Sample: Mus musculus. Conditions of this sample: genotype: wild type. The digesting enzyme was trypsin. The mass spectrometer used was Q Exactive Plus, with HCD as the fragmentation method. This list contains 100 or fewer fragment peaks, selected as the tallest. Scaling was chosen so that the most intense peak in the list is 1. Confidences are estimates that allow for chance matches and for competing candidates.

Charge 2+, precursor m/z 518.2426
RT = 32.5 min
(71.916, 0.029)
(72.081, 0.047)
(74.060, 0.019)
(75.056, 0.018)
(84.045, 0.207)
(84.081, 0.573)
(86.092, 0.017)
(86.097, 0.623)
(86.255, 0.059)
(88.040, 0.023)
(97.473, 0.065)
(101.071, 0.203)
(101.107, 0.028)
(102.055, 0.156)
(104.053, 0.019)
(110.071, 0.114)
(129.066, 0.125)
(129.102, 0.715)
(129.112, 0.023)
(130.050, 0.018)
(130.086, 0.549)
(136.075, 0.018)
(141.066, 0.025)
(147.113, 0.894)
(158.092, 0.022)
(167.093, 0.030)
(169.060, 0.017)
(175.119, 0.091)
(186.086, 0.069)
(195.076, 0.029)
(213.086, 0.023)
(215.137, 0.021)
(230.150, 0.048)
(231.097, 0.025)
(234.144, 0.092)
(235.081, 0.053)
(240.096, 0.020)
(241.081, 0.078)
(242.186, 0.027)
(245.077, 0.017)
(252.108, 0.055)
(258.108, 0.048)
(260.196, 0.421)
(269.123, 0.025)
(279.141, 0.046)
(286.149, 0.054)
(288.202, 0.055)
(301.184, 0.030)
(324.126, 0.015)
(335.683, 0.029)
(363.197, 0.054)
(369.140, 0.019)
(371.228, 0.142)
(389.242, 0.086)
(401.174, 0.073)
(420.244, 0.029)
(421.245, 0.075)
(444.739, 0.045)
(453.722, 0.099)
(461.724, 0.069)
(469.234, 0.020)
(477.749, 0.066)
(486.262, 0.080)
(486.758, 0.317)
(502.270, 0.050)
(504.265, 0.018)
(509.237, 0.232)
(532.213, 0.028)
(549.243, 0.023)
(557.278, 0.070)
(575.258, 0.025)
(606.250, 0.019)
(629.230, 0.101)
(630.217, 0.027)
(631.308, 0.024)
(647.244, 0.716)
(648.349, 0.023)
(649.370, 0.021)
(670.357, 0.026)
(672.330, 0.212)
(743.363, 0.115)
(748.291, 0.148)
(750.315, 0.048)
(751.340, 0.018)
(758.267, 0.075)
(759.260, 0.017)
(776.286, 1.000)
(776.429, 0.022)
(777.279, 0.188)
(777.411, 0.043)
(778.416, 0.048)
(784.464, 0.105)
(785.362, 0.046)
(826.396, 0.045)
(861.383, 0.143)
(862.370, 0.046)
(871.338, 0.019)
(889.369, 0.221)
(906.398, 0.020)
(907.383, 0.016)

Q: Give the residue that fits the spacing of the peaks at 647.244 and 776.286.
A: Measured gap 129.042 versus residue mass 129.043: a match to glutamate (E).

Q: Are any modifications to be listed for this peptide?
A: No modifications to list.

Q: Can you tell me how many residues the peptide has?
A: It has 8 residues.

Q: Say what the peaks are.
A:
147.11	y1
260.20	y2
389.24	y3
504.27	y4
453.72	y7^2
286.15	b2
401.17	b3
532.21	b4
647.24	b5
324.13	b5^2
776.29	b6
889.37	b7
129.10	y1-18
130.09	y1-17
242.19	y2-18
371.23	y3-18
269.12	b2-17
629.23	b5-18
630.22	b5-17
759.26	b6-17
102.06	a1
748.29	a6
509.24	precursor-18^2
245.08	internal DE
84.05	immonium E-18
84.08	immonium K-17
86.10	immonium L/I
88.04	immonium D
101.11	immonium K
104.05	immonium M
129.11	immonium R

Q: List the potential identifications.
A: ERDMDELK (99%)